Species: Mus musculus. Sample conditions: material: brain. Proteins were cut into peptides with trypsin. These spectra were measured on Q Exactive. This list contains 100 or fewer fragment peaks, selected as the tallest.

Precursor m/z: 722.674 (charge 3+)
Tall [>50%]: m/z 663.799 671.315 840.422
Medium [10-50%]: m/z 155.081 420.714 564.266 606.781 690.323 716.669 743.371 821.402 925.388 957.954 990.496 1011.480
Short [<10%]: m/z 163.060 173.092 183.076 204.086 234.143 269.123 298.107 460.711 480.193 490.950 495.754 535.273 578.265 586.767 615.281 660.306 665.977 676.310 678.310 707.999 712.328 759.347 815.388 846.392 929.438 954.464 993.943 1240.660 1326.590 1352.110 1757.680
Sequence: PGPGGGNGGPVGGGHGNPPGGGGPSSK
Conf.: 0.90
Close rivals: none found
PTMs: none
Formula: C89H136N32O32
Calculated mass: 2164.9998 Da
Matched intensity: 73%
Bond coverage: 12 of 26
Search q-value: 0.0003
From protein: Potassium voltage-gated channel, shaker-related subfamily, beta member 3 (Kcnab3, Q8VD73)
Position in protein: 26-52
Protein's organism: Mus musculus
Observed mass: 2165.000 Da
Assigned peaks:
234.143,y2
743.371,y9
840.422,y10
420.714,y10(2+)
954.464,y11
1011.480,y12
660.306,y16(2+)
815.388,y20(2+)
929.438,y23(2+)
957.954,y24(2+)
671.315,y25(3+)
690.323,y26(3+)
155.081,b2
578.265,b15(2+)
606.781,b16(2+)
1326.590,b17
663.799,b17(2+)
712.328,b18(2+)
846.392,b22(2+)
716.669,prec-H2O(3+)
269.123,internal GNP